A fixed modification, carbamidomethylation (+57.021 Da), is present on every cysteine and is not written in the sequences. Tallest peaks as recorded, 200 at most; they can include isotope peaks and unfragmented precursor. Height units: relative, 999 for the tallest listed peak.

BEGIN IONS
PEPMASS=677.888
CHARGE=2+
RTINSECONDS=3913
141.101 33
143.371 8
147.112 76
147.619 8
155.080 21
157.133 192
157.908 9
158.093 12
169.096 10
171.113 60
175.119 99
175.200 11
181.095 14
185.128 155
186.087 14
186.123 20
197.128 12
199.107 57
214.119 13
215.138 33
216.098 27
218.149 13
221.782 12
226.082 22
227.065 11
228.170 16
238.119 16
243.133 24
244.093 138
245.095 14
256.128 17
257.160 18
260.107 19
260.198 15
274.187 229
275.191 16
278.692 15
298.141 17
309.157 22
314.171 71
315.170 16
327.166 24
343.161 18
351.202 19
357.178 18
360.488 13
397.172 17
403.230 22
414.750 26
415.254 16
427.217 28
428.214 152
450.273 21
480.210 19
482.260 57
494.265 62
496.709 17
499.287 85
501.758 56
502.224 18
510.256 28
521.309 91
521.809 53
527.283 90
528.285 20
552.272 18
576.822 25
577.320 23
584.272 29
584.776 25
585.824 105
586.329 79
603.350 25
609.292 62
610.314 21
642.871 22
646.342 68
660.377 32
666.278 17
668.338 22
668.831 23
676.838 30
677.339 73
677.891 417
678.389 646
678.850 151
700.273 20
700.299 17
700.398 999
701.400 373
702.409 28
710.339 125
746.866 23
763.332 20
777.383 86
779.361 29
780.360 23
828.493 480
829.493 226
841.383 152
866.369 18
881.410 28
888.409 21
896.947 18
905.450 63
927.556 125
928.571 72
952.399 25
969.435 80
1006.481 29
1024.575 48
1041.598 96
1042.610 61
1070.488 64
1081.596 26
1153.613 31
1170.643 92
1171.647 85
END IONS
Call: ALENVKPSIEVR
Conf.: 0.99
Competing matches: none close
PTMs: none
Chemical formula: C59H103N17O19
Calculated mass: 1353.7616 Da
Protein: Small ribosomal subunit protein uS7 (rpsG, Q6MJ12)
Protein positions: 66-77
Measured neutral mass: 1353.761 Da
Order taken from the database: A1-L2, S8-I9
Labelled peaks: 157.133 is a2, 158.093 is y1-NH3, 175.119 is y1, 185.128 is b2, 186.123 is int. NV-CO, 214.119 is int. NV, 215.138 is int. LE-CO, 216.098 is int. EN-CO, 226.082 is int. EN-H2O, 228.170 is int. VK, 243.133 is int. LE, 244.093 is int. EN, 245.095 is int. EN M+1, 257.160 is y2-NH3, 274.187 is y2, 275.191 is y2 M+1, 314.171 is b3, 343.161 is int. ENV, 357.178 is int. LEN, 403.230 is y3, 414.750 is y7^2, 415.254 is y7^2 M+1, 427.217 is int. PSIE, 428.214 is b4, 499.287 is y4-NH3, 510.256 is b5-NH3, 521.309 is y9^2, 521.809 is y9^2 M+1, 527.283 is b5, 528.285 is b5 M+1, 576.822 is y10-H2O^2, 577.320 is y10-H2O^2 M+1, 585.824 is y10^2, 586.329 is y10^2 M+1, 603.350 is y5, 677.891 is precursor^2, 678.389 is precursor^2 M+1, 700.398 is y6, 701.400 is y6 M+1, 702.409 is y6 M+2, 828.493 is y7, 829.493 is y7 M+1, 927.556 is y8, 1024.575 is y9-NH3, 1041.598 is y9, 1042.610 is y9 M+1, 1081.596 is b10, 1153.613 is y10-NH3, 1170.643 is y10, 1171.647 is y10 M+1

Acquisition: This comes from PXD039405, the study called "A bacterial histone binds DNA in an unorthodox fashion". Proteins were digested with trypsin. Fragmentation was carried out by HCD.